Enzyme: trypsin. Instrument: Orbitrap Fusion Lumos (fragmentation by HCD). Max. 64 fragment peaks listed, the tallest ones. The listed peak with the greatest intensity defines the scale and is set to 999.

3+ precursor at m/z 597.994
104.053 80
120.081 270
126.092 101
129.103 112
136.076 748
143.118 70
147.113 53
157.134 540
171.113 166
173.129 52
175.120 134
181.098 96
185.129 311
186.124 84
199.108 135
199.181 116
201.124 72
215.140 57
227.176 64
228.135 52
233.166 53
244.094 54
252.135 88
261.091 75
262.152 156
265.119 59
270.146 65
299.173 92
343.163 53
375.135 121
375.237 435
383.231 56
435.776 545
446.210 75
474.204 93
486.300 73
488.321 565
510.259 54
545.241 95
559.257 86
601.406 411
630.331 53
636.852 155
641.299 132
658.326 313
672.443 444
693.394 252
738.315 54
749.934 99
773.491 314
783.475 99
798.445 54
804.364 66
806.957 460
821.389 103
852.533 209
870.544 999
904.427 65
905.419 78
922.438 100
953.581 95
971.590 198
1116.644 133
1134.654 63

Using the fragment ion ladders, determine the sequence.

The neutral mass of the precursor (m/z 597.994, 3+) is 1790.960 Da.

y fragments, read from the C-terminus, starting with one water and one proton (19.018):
y1 175.120: +156.102 = R
y2 262.152: +87.032 = S
y3 375.237: +113.085 = L/I
y4 488.321: +113.084 = L/I
y5 601.406: +113.085 = L/I
y6 672.443: +71.037 = A
y7 773.491: +101.048 = T
y8 870.544: +97.053 = P
y9 971.590: +101.046 = T
y10 1134.654: +163.064 = Y
Remainder from the last y ion to MH+: 657.31 = a gap that this step does not resolve

b series, reading in from the N-terminus, initial value a proton (1.007):
b2 185.129: +184.122 = a gap (could be A + L/I, in either order)
b? 559.257: +374.128 = a gap that this step does not resolve
b? 658.326: +99.069 = V
b? 821.389: +163.063 = Y
b? 922.438: +101.049 = T

Putting the steps together: {184.122}{374.128}VYTPTALLLSR. This is not a full sequence. I and L are not distinguished.

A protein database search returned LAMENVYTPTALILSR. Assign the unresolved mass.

184.122 = LA (calculated 184.121)
374.128 = MEN (calculated 374.126)
Peptide mass: 1790.960 Da (calculated).

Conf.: 99%
Identified fragments:
  104.05 Imm-M
  136.08 Imm-Y
  157.13 a2+
  171.11 int TP-CO
  173.13 int LS-CO
  175.12 y1+
  181.10 int TP-H2O
  185.13 b2+
  199.11 int TP
  199.18 int LI-CO
  201.12 int LS
  227.18 int LI
  244.09 int EN
  252.14 int PTA-H2O
  261.09 int ME
  262.15 y2+
  265.12 int YT
  270.15 int PTA
  343.16 int ENV
  375.14 int MEN
  375.24 y3+
  383.23 int PTAL
  435.78 y8++
  474.20 int MENV
  486.30 y9++
  488.32 y4+
  559.26 b5+
  601.41 y5+
  630.33 a6+
  641.30 b6-NH3+
  658.33 b6+
  672.44 y6+
  773.49 y7+
  804.36 b7-NH3+
  821.39 b7+
  852.53 y8-H2O+
  870.54 y8+
  904.43 b8-H2O+
  905.42 b8-NH3+
  922.44 b8+
  953.58 y9-H2O+
  971.59 y9+
  1116.64 y10-H2O+
  1134.65 y10+